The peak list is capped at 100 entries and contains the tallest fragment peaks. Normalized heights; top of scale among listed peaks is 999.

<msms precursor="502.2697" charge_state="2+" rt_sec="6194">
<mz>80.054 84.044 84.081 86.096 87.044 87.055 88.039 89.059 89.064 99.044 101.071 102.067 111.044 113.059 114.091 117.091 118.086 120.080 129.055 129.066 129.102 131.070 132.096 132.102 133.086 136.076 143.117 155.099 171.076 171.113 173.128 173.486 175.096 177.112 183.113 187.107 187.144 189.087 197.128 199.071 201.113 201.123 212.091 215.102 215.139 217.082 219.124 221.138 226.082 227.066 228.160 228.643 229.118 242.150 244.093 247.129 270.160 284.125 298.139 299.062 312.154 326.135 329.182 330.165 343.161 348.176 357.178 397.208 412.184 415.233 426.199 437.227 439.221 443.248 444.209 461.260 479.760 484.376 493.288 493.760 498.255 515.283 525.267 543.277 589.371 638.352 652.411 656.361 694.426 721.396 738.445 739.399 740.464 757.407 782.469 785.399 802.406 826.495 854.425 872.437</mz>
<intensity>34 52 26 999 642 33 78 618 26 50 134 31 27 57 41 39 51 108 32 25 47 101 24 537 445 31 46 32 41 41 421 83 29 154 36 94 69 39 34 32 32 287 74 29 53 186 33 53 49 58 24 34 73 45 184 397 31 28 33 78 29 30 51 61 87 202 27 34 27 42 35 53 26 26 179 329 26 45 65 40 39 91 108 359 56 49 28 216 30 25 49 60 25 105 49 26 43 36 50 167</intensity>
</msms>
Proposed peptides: {"SLQDVLTDL": "high, 99%"}
Elemental formula: C43H74N10O17
Calculated mass: 1002.5233 Da
Bonds covered: 7 of 8
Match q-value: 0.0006
From protein: Diacylglycerol lipase-beta (DAGLB, Q8NCG7)
Residues: 378-386
Precursor neutral mass: 1002.525 Da
Order not shown by the fragments: S1-L2
Fragment annotation:
- 132.10: y1
- 247.13: y2
- 348.18: y3
- 461.26: y4
- 201.12: b2
- 329.18: b3
- 444.21: b4
- 543.28: b5
- 656.36: b6
- 757.41: b7
- 872.44: b8
- 114.09: y1-H2O
- 229.12: y2-H2O
- 330.17: y3-H2O
- 443.25: y4-H2O
- 785.40: y7-H2O
- 183.11: b2-H2O
- 312.15: b3-NH3
- 426.20: b4-H2O
- 525.27: b5-H2O
- 638.35: b6-H2O
- 739.40: b7-H2O
- 854.43: b8-H2O
- 173.13: a2
- 515.28: a5
- 493.76: parent-NH3^2+
- 187.11: internal DV-CO
- 187.14: internal LT-CO
- 189.09: internal TD-CO
- 197.13: internal LT-H2O
- 199.07: internal TD-H2O
- 215.10: internal DV
- 215.14: internal LT
- 217.08: internal TD
- 242.15: internal LQ
- 244.09: internal QD
- 343.16: internal QDV
- 357.18: internal LQD
- 84.04: immonium Q-NH3
- 86.10: immonium L/I
- 88.04: immonium D
- 101.07: immonium Q

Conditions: Material from Homo sapiens was analysed. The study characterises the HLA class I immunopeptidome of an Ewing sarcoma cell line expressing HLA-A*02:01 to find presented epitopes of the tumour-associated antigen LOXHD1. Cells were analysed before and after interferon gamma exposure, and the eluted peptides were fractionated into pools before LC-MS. Recorded for this sample: run type: fraction series; strain: SK-N-MC expressing HLA-A*02:01; material: cells; health: Ewing sarcoma; treatment: interferon gamma; dose: 100 IU/mL; time: 24 h; extract: HLA class I peptides (bb7.2 immunoprecipitation); fraction: 1. Enzyme: none (no digestion step). Acquired on Orbitrap Fusion with HCD.